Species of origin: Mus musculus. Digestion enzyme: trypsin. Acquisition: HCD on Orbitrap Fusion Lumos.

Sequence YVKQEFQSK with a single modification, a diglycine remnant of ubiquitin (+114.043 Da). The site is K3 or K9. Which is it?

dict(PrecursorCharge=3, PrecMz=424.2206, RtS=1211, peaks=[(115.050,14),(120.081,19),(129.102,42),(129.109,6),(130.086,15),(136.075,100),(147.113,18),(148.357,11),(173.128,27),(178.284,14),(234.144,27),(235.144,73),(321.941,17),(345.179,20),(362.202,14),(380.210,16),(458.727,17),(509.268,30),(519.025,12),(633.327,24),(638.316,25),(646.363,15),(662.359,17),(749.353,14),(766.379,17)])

The modification is assigned to K3: YVK(+114.04)QEFQSK. The observation of y2 at 234.144, y4 at 509.268 and y5 at 638.316 is consistent with K3 and inconsistent with K9.

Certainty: near certain, 99%
Annotated peaks: 136.075 is imm. Y, 235.144 is a2, 129.102 is y1-H2O, 509.268 is y4, 234.144 is y2, 638.316 is y5, 633.327 is b4, 345.179 is y3-NH3, 120.081 is imm. F, 147.113 is y1, 766.379 is y6, 130.086 is y1-NH3, 749.353 is y6-NH3, 362.202 is y3